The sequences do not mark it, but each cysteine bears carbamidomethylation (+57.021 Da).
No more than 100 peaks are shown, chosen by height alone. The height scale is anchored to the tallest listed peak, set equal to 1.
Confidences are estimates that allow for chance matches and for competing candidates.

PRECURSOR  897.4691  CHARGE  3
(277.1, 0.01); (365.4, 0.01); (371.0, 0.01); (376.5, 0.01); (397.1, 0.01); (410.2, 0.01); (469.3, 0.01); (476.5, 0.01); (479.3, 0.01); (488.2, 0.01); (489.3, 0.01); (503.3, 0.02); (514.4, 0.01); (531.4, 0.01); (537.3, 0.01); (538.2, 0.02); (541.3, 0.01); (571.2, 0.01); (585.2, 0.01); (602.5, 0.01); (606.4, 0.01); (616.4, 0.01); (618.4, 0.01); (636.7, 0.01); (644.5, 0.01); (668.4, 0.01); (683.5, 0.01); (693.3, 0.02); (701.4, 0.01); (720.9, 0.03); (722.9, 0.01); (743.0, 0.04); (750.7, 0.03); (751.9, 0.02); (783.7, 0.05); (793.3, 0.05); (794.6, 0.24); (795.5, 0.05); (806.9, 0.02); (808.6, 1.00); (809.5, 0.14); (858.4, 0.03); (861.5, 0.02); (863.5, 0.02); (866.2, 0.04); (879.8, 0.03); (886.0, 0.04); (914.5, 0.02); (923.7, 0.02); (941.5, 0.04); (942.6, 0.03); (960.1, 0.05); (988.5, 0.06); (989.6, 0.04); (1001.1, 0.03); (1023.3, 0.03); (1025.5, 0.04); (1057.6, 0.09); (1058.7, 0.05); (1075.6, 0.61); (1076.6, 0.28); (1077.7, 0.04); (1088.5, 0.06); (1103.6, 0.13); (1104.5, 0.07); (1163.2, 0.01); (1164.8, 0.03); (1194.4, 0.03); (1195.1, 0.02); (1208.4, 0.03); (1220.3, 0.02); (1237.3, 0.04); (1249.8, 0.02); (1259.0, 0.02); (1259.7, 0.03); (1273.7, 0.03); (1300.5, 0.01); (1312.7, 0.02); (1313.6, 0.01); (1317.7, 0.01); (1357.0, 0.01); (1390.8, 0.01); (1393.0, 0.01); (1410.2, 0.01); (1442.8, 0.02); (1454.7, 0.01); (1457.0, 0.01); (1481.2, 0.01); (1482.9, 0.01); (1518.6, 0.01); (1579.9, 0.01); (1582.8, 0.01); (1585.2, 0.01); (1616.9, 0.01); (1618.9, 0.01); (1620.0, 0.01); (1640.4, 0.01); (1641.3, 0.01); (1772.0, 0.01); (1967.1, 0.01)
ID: LDDGTTLFLVPPSDFLTDVLQVT(fo)R (prob. 0.25) / LDDGTTLFLVPPSDFLT(fo)DVLQVTR (prob. 0.10)
Too few site-determining ions to place the modification firmly.
Observed mass: 2689.385 Da
Assigned peaks (top candidate): 808.6 is y14(2+), 988.5 is y17(2+), 1075.6 is b10, 1194.4 is b22(2+), 941.5 is y8-H2O, 1057.6 is b10-H2O, 1249.8 is b23-H2O(2+), 942.6 is y8-H2O+i, 1058.7 is b10-H2O+i, 1076.6 is b10+i

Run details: The sample was prepared from Arabidopsis thaliana. Digestion: trypsin. Data were collected on LTQ Orbitrap Velos. Low-resolution MS/MS; allow 0.5 m/z on fragment masses.